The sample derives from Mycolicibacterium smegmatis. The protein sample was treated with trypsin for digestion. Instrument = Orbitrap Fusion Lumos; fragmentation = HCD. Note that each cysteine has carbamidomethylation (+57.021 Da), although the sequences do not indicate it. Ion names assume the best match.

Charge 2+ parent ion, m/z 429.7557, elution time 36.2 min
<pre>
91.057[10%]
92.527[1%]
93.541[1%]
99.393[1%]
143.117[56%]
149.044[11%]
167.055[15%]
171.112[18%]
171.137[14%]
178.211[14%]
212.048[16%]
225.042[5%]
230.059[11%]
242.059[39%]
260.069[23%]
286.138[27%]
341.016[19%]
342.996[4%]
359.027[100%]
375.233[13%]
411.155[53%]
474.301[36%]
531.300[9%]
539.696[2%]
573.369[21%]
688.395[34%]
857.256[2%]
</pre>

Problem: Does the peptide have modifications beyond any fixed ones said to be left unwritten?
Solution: No, nothing to report.

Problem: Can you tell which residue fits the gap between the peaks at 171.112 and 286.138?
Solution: Observed 115.026, residue mass 115.027, matched to aspartate (D).

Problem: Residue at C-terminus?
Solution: Arginine [R].

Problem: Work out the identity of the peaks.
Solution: 375.233 (y(3) +SLR), 474.301 (y(4) +V), 573.369 (y(5) +V), 688.395 (y(6) +D), 171.112 (b(2) +GL), 286.138 (b(3) +D), 143.117 (a(2))

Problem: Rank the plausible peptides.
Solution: {"GLDVVSLR": "very strong"}

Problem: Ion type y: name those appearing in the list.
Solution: y3, y4, y5 and y6.

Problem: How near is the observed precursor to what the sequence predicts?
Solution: The expected m/z is 429.7558, making the error -0.3 ppm.

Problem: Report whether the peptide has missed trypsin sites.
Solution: Zero missed sites.

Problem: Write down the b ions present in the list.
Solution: b2 and b3.